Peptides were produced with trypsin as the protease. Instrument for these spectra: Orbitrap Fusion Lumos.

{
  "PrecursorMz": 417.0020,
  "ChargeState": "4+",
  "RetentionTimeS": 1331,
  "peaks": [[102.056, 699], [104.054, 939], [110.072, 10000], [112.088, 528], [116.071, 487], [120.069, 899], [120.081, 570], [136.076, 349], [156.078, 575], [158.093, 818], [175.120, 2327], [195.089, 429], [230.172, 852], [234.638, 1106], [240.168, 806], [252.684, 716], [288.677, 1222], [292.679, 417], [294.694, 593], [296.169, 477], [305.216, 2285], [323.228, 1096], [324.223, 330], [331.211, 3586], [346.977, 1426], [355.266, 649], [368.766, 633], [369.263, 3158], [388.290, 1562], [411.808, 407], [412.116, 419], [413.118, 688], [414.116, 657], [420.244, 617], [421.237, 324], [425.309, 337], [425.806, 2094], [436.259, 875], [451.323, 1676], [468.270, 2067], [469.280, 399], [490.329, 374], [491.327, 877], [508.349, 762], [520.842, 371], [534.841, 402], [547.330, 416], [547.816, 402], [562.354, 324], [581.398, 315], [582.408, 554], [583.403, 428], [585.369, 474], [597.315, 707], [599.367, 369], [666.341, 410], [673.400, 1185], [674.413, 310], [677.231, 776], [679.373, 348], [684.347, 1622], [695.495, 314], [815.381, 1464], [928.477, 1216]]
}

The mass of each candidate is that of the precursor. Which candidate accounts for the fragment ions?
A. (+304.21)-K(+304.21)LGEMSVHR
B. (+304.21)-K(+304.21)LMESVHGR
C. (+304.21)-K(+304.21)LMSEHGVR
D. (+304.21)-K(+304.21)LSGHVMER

C, sequence (+304.21)-K(+304.21)LMSEHGVR. How many b and y ions match? 5 for A, 10 for B, 13 for C and 5 for D.

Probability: 99%
Fragment assignments: 102.06 = imm E, 104.05 = imm M, 110.07 = imm H, 112.09 = imm R-17, 158.09 = y1-17, 175.12 = y1, 195.09 = internal HG, 234.64 = y4^2, 305.22 = tag ion, 331.21 = y3, 369.26 = b1^2, 425.81 = b2^2, 468.27 = y4, 491.33 = b3^2, 534.84 = b4^2, 597.32 = y5, 599.37 = b5^2, 666.34 = y6-18, 684.35 = y6, 815.38 = y7, 928.48 = y8